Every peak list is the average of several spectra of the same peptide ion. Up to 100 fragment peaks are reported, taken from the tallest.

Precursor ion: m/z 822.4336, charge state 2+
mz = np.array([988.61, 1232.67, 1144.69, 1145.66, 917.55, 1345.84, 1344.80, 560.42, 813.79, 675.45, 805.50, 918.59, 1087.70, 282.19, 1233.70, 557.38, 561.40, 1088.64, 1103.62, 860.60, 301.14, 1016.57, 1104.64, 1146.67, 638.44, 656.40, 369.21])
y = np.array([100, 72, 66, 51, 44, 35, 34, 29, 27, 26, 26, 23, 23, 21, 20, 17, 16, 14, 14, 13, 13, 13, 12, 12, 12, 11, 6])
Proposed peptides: {"EAVLSGVALEDEQRK": "99%"}
Modifications: none; Theoretical neutral mass: 1642.8526 Da; Order not shown by the fragments: E1-V3, L4-S5, L9-E10, E12-K15
Fragment ions:
560.42	y4
675.45	y5
917.55	y7
988.61	y8
1087.70	y9
1144.69	y10
1344.80	y12
557.38	b6
656.40	b7
282.19	b3-H2O
638.44	b7-H2O
813.79	parent-H2O++
918.59	y7 13C
1088.64	y9 13C
1145.66	y10 13C
1345.84	y12 13C

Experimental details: organism=Zea mays. Which fragmentation method? HCD. MS2 resolution: low (0.5 m/z tolerance).